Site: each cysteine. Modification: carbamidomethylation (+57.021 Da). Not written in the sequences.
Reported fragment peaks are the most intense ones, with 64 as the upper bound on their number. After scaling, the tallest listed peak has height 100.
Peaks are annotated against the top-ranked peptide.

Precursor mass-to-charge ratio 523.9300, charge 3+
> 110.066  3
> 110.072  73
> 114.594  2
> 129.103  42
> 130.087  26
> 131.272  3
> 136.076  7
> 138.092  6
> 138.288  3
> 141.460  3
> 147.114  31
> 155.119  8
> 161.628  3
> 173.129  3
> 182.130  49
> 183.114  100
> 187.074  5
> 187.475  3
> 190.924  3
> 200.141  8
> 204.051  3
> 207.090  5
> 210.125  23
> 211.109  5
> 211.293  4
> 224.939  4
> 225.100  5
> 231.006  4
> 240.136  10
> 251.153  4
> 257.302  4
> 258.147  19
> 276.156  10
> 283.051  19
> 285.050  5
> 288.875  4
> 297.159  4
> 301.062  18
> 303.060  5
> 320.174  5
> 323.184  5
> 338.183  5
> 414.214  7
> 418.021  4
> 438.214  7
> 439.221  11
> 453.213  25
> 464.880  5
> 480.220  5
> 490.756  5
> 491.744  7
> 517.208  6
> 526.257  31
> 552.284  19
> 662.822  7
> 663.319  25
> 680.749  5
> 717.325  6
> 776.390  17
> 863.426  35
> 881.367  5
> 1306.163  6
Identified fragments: 110.072: imm(H), 129.103: y1-H2O, 130.087: y1-NH3, 136.076: imm(Y), 147.114: y1, 200.141: a2, 207.090: internal HS-H2O, 210.125: b2-H2O, 211.109: b2-NH3, 225.100: internal HS, 251.153: internal LH, 258.147: y2-H2O, 276.156: y2, 320.174: internal HSL-H2O, 338.183: internal HSL, 439.221: y3, 453.213: b5-H2O, 491.744: y8-H2O^2, 517.208: internal HSYE, 526.257: y4, 552.284: b6-H2O, 662.822: y12-H2O^2, 663.319: y5, 776.390: y6, 863.426: y7
Best hit: QVEGGVHSLHSYEK (prob. 0.99)
Modified residues: none
Molecular formula: C68H104N20O23
Theoretical neutral mass: 1568.7583 Da
Error: +6.3 ppm

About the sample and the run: Sample source (organism): Homo sapiens. Fragment ions were generated by HCD.